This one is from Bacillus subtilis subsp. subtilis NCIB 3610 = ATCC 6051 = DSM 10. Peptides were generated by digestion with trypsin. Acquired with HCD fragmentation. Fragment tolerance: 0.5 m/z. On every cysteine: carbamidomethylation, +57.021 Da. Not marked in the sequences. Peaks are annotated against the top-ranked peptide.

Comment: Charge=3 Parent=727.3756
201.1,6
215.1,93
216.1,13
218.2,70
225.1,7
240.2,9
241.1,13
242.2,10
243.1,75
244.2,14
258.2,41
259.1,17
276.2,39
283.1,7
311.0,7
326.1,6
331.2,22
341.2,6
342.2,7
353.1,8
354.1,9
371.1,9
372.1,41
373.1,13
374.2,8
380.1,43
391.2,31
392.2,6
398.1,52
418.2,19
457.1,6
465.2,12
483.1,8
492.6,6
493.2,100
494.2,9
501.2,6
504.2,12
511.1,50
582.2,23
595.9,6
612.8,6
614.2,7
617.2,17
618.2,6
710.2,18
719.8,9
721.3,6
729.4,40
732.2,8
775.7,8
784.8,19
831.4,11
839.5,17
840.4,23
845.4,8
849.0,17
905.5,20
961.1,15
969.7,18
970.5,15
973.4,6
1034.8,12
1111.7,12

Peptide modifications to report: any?
No, nothing to report.

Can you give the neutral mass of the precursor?
Applying (m/z − 1.00728) × 3 yields 2179.105 Da.

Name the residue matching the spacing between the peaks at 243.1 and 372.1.
The interval measures 129.0 and matches glutamate (E), residue mass 129.0.

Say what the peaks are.
y2: 276.2
y3: 391.2
y4: 504.2
y5: 617.2
y7: 845.4
y8: 973.4
y9(3+): 371.1
y10(2+): 612.8
y12(2+): 719.8
y13(2+): 784.8
y16(2+): 969.7
b2: 243.1
b3: 372.1
y2-18: 258.2
b2-18: 225.1
b3-18: 354.1
a2: 215.1
b3+i: 373.1
y3+i: 392.2
y5+i: 618.2

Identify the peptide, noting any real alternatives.
* LEEIQETLNHQLDLIDEK	99%